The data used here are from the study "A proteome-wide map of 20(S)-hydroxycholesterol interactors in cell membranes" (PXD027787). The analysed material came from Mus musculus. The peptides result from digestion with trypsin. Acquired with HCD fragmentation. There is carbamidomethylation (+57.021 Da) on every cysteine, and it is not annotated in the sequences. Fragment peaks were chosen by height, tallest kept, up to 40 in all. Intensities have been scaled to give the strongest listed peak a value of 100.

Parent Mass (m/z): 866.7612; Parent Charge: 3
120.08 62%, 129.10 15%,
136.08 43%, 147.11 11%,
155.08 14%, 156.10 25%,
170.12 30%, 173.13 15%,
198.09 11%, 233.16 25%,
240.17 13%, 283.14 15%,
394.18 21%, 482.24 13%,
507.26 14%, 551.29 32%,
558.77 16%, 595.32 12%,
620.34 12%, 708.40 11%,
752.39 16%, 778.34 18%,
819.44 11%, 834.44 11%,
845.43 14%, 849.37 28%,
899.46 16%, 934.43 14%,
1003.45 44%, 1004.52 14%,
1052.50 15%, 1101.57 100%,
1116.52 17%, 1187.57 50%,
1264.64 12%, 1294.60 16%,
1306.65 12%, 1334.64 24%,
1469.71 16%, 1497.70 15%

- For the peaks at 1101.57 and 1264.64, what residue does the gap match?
  The spacing comes out at 163.07. That corresponds to tyrosine (Y), residue mass 163.06.

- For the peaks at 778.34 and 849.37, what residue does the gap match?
  The gap is 71.03, which matches alanine (A), residue mass 71.04.

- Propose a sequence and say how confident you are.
  EVDRYDAPGIAFYPGQAQLLSCK
Chance of being right: 0.99

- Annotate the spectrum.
  imm F: 120.08
y1-H2O+: 129.10
imm Y: 136.08
y1+: 147.11
int(PG): 155.08
int(PGQ): 283.14
y3+: 394.18
b4-H2O+: 482.24
y4+: 507.26
y10++: 551.29
b10++: 558.77
int(PGQAQL): 595.32
y5+: 620.34
b6+: 778.34
y7+: 819.44
b7+: 849.37
b9+: 1003.45
y9+: 1004.52
y10+: 1101.57
b10+: 1116.52
b11+: 1187.57
y11+: 1264.64
a12+: 1306.65
b12+: 1334.64
a13+: 1469.71
b13+: 1497.70